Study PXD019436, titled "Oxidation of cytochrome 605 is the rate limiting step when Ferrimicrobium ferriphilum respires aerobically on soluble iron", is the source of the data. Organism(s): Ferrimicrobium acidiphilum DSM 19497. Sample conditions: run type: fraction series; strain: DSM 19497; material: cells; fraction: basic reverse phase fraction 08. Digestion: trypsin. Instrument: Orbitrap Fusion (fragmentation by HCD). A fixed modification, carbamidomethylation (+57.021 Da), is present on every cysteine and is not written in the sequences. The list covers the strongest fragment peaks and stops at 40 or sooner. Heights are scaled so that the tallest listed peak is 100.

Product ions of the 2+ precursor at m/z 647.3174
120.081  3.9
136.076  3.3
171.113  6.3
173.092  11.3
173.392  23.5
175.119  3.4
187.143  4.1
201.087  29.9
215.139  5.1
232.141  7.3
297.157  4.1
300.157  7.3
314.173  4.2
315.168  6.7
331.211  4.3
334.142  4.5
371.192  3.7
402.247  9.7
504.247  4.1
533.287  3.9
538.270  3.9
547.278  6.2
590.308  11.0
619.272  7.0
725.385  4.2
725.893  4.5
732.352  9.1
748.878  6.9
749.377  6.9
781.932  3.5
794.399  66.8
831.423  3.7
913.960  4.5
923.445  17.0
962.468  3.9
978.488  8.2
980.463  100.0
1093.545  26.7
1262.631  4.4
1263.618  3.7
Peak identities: imm. F = 120.081, int. IG = 171.113, a2 = 173.092, y1 = 175.119, b2 = 201.087, y2 = 232.141, int. EIG = 300.157, b3 = 314.173, y3 = 331.211, int. GEF = 334.142, b4 = 371.192, y4 = 402.247, y5 = 533.287, y11-H2O^2+ = 538.270, y11^2+ = 547.278, y6 = 590.308, y8 = 794.399, y9 = 923.445, y10 = 980.463, y11 = 1093.545
Assignment: AEIGEFGGMAVGR
Match confidence: 0.99
Modified residues: none; Molecular formula: C55H88N16O18S; Precursor error: +1.5 ppm; Share of listed intensity explained: 73%; Cleavages seen: 10 of 12; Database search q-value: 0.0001; Protein: enoyl-CoA hydratase (echA82, A0A0D8FW71); Protein positions: 63-75; Observed mass: 1292.620 Da; Stretches of unproven order: A1-E2, F6-G7